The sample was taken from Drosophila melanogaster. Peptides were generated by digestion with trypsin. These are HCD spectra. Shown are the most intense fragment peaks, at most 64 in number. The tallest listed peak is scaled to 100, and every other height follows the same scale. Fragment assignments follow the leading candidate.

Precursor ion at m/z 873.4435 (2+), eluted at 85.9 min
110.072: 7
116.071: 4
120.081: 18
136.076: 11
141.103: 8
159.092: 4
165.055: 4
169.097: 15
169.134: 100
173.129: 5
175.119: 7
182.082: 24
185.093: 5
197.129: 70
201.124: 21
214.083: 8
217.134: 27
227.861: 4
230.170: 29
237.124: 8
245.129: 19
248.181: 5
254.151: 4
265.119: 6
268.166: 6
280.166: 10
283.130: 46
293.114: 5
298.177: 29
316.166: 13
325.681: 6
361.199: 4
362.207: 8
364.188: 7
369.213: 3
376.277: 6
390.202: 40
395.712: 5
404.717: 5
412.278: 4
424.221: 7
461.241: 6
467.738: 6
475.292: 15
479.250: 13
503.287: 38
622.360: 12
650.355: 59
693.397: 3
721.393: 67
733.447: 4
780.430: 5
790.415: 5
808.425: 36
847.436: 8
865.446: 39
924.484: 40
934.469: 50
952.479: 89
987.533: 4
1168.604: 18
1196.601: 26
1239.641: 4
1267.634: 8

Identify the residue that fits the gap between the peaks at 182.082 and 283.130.
Difference 101.048, in line with threonine (T) (residue mass 101.048).

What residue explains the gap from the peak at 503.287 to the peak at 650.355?
The gap is 147.068, which matches phenylalanine (F), residue mass 147.068.

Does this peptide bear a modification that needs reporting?
Yes. Modification(s): a TMT 6/10/11-plex tag on the N-terminus and carbamidomethylation on C1.

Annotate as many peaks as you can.
182.082 (y1 +Y), 283.130 (y2 +T), 479.250 (y4 +PV), 390.202 (b1 +(tmt)-C(cam)), 503.287 (b2 +I), 650.355 (b3 +F), 721.393 (b4 +A), 808.425 (b5 +S), 865.446 (b6 +G), 952.479 (b7 +S), 1196.601 (b9 +PF), 1267.634 (b10 +A), 265.119 (y2-H2O), 364.188 (y3-H2O), 461.241 (y4-H2O), 790.415 (b5-H2O), 847.436 (b6-H2O), 934.469 (b7-H2O), 362.207 (a1), 475.292 (a2), 622.360 (a3), 693.397 (a4), 780.430 (a5), 924.484 (a7), 1168.604 (a9), 1239.641 (a10), 141.103 (internal-AP-CO), 169.097 (internal-AP), 169.134 (internal-PV-CO), 173.129 (internal-VT-CO), 185.093 (internal-SP), 197.129 (internal-PV), 201.124 (internal-VT), 217.134 (internal-PF-CO), 245.129 (internal-PF), 268.166 (internal-APV), 280.166 (internal-PVT-H2O), 298.177 (internal-PVT), 316.166 (internal-PFA), 369.213 (internal-APVT), 120.081 (immonium F), 136.076 (immonium Y), 230.170 (cleaved tag)

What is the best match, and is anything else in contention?
1. (tmt)-C(cam)IFASGSPFAPVTY	0.99

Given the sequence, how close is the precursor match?
m/z (calc) = 873.4421; error = +1.6 ppm.

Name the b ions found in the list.
b1, b2, b3, b4, b5, b6, b7, b9 and b10.